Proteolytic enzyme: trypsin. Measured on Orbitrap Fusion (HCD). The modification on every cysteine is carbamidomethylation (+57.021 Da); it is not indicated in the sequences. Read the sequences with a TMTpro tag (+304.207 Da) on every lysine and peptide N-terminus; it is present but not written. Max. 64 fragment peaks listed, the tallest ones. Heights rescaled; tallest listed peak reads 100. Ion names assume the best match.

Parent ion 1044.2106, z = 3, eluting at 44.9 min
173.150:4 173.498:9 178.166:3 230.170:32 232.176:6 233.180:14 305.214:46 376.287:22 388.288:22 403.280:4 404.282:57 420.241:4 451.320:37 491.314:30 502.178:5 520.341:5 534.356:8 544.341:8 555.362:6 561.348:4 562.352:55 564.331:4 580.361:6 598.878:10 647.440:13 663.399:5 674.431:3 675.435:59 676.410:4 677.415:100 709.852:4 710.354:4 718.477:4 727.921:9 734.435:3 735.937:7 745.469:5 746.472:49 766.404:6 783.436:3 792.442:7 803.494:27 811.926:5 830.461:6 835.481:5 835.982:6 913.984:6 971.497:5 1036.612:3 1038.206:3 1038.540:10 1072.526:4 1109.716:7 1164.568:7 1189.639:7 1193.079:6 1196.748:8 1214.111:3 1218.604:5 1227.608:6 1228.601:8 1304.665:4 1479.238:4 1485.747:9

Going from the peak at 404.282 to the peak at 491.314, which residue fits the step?
Gap 87.032: serine (S), residue mass 87.032.

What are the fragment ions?
305.21: intact tag; 376.29: a1+; 404.28: b1+; 451.32: y1+; 491.31: b2+; 502.18: internal ENEE; 520.34: internal SK; 534.36: a3+; 544.34: b3-H2O+; 555.36: y4++; 562.35: b3+; 580.36: y2+; 598.88: y5++; 647.44: a4+; 663.40: y6++; 675.44: b4+; 677.42: y3+; 718.48: a5+; 727.92: y7++; 746.47: b5+; 783.44: y8-H2O++; 792.44: y8++; 803.49: b6+; 913.98: y10++; 971.50: y11++; 1038.21: prec-H2O+++; 1038.54: prec-NH3+++; 1072.53: y13++; 1109.72: y4+; 1164.57: y15++; 1189.64: b10+; 1193.08: y16++; 1196.75: y5+; 1218.60: b18-H2O++; 1227.61: b18++; 1228.60: y17++; 1304.67: b11+

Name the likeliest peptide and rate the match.
VSALAGPSSDDENEEESKPEK
Match probability: 99%

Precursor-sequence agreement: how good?
-1.1 ppm, based on a calculated m/z of 1044.2118.